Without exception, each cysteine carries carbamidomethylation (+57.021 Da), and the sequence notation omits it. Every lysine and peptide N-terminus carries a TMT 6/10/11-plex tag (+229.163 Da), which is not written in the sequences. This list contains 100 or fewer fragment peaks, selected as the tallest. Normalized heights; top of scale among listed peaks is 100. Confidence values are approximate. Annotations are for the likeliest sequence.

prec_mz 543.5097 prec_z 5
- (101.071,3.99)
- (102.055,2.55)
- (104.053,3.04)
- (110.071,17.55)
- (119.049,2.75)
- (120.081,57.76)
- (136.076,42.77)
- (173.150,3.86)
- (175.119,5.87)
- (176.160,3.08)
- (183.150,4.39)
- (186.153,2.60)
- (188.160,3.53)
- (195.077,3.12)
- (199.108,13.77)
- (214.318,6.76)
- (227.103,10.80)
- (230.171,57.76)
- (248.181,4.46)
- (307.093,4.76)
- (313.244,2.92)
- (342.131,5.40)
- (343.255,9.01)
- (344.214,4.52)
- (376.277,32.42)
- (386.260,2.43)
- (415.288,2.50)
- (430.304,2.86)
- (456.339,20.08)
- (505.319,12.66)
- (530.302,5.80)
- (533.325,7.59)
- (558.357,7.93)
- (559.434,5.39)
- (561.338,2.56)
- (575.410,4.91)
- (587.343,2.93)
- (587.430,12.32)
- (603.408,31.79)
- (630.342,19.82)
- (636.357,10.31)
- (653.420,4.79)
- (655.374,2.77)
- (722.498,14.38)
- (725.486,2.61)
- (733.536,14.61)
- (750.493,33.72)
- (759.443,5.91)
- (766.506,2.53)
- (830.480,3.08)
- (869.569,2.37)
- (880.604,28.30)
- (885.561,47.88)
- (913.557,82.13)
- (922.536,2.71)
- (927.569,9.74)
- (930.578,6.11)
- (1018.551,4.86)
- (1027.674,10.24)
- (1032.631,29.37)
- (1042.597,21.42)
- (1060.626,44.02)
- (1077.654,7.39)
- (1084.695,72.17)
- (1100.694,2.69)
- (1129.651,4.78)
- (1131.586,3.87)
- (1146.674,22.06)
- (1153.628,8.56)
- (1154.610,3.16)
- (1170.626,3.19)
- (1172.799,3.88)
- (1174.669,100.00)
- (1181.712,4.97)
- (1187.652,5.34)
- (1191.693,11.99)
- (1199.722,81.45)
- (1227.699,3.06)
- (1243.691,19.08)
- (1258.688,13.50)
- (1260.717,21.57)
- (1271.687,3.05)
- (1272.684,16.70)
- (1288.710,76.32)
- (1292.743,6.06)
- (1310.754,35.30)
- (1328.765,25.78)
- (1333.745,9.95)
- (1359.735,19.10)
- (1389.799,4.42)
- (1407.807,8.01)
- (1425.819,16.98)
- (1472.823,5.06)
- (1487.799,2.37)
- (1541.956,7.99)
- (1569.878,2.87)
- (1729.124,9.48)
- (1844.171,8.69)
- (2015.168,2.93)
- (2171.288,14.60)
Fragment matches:
- immonium E, 102.06
- immonium F, 120.08
- immonium Y, 136.08
- int PE-28, 199.11
- int PE, 227.10
- whole tag, 230.17
- int PED, 342.13
- y1, 376.28
- a1, 559.43
- b1, 587.43
- a2, 722.50
- y2, 733.54
- b2, 750.49
- y3, 880.60
- a3, 885.56
- b3, 913.56
- y4, 1027.67
- a4, 1032.63
- b4, 1060.63
- y5, 1084.70
- a5, 1146.67
- b5, 1174.67
- y6-18, 1181.71
- y6, 1199.72
- a6, 1260.72
- b6-17, 1271.69
- b6, 1288.71
- y7-18, 1310.75
- y7, 1328.77
- y8-18, 1407.81
- y8, 1425.82
Proposed sequence: KYYFNNPEDGFFKK
ID confidence: 0.99
Other contenders: none found
Modifications: only the fixed ones
Formula: C119[13C]16H197N23[15N]4O31
Mass error: +1.3 ppm
Intensity explained: 67%
Bonds covered: 13 of 13
From protein: ER membrane protein complex subunit 3 (EMC3, Q9P0I2)
Residues whose order the peaks leave open: none

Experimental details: The specimen is from Homo sapiens. Recorded for this sample: strain: iPSC line with NKX2-1 GFP and SFTPC tdTomato reporters; material: iPSC-derived alveolar epithelial type 2 cells; genotype: doxycycline-inducible KRAS G12D in AAVS1; extract: whole proteome; tmt mix: doxycycline vs vehicle. Proteolysis was carried out with trypsin. Run on Q Exactive HF-X. Where isotope peaks gave a fragment's charge, it was converted to its singly charged m/z.